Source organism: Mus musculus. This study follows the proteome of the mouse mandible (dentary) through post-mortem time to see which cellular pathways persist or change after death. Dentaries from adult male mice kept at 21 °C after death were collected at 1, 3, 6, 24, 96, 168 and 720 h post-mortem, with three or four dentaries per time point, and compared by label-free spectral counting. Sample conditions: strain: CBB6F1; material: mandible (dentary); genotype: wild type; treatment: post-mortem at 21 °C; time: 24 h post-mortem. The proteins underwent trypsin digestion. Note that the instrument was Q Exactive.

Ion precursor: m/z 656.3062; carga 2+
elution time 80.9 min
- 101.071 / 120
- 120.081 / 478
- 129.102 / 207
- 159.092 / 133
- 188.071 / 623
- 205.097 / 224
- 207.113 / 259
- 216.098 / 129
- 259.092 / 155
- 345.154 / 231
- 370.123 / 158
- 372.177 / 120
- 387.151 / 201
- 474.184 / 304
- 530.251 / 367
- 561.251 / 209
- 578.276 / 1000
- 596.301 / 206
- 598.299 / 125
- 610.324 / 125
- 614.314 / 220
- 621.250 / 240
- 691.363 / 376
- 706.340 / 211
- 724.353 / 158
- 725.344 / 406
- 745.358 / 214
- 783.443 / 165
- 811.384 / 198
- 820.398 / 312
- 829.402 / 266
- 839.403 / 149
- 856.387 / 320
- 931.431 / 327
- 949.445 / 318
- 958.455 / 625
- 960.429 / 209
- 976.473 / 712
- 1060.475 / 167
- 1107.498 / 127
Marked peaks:
205.097	y1 +W
578.276	y4 +KNM
691.363	y5 +I
820.398	y6 +E
949.445	y7 +E
621.250	b5
976.473	b8 +IKN
561.251	y4-NH3
931.431	y7-H2O
1060.475	y8-NH3
530.251	y8-H2O²⁺
345.154	b3-H2O
958.455	b8-H2O
207.113	a2
216.098	internal-SQ
259.092	internal-EE
372.177	internal-EEI
387.151	internal-QEE
474.184	internal-SQEE
101.071	imm(Q)
120.081	imm(F)
159.092	imm(W)
Candidate peptides:
#1 FSQEEIKNMW | 99%
Molecular formula: C59H86N14O18S; Monoisotopic mass: 1310.5965 Da; Mass error: +1.0 ppm; Share of listed intensity explained: 63%; Bonds covered: 6 of 9; Specificity: one end was not made by the enzyme